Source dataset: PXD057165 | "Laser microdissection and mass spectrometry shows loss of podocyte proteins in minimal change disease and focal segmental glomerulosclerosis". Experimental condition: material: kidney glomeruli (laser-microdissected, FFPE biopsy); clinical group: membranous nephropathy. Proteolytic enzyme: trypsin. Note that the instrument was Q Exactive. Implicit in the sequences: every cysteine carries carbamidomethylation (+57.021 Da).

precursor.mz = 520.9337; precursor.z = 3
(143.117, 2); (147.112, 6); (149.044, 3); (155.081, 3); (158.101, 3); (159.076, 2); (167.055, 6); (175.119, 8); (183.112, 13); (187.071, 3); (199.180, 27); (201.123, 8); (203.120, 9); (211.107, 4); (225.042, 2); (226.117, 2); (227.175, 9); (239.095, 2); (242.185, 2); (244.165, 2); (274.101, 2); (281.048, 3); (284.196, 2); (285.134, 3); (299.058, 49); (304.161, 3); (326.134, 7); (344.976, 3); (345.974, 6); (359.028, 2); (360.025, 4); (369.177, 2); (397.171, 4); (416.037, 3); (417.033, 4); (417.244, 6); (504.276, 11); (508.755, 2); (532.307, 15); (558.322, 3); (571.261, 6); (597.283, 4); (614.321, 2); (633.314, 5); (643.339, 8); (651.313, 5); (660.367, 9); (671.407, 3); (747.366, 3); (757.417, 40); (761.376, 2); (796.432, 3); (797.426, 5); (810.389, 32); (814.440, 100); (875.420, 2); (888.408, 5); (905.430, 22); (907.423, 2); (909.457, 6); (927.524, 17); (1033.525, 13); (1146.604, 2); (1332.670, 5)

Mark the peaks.
175.119  y1 +R
304.161  y2 +E
417.244  y3 +L
504.276  y4 +S
633.314  y5 +E
747.366  y6 +N
905.430  y8 +GT
1033.525  y9 +K
1146.604  y10 +L
1332.670  y12 +DA
888.408  y8-NH3
508.755  y9-NH3²⁺
211.107  b2-H2O
326.134  b3-H2O
397.171  b4-H2O
201.123  a2

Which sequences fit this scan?
EVDALKGTNESLER (prob. 0.99)

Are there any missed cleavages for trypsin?
1 missed, following K6.

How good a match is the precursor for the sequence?
Taking 520.9336 as the calculated m/z, the error equals +0.1 ppm.

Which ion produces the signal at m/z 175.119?
Identity of m/z 175.119: y1 - the last residue (R), charge 1+.